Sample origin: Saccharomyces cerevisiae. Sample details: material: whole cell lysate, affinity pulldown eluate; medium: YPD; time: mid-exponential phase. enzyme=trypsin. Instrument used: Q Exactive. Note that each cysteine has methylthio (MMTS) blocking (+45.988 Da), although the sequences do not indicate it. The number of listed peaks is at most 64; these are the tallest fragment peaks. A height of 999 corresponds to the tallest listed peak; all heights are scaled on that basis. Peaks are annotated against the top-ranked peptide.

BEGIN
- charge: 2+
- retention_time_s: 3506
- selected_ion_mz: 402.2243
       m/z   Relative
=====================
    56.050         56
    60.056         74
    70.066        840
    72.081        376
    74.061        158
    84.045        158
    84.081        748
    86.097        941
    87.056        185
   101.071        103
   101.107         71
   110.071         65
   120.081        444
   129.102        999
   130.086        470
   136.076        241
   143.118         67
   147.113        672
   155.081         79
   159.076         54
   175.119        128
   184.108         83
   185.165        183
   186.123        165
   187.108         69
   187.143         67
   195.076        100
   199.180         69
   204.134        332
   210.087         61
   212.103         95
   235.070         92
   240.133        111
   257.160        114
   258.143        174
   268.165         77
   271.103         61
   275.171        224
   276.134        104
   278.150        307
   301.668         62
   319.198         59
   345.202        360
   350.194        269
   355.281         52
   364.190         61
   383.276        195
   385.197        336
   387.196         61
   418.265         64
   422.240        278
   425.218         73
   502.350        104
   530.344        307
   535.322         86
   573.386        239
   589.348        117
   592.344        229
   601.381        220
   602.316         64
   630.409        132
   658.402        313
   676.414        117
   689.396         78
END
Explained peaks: 147.113 [y1], 275.171 [y2], 422.240 [y3], 535.322 [y4], 268.165 [y4^2], 592.344 [y5], 689.396 [y6], 345.202 [y6^2], 212.103 [b2], 129.102 [y1-H2O], 130.086 [y1-NH3], 257.160 [y2-H2O], 258.143 [y2-NH3], 195.076 [b2-NH3], 87.056 [a1], 184.108 [a2], 155.081 [internal PG], 276.134 [internal FQ], 70.066 [imm. P], 84.045 [imm. Q-NH3], 84.081 [imm. K-NH3], 86.097 [imm. L/I], 101.071 [imm. Q], 101.107 [imm. K], 120.081 [imm. F]
Candidate: NPGLFQK
Certainty: firm, 99%
Mods: none | Formula: C37H58N10O10 | Theoretical neutral mass: 802.4337 Da | Bond coverage: 6 of 6 | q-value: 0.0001 | From protein: Adenine phosphoribosyltransferase 1 (APT1, P49435) | Position in protein: 36-42 | Taxon: Saccharomyces cerevisiae | Precursor neutral mass: 802.434 Da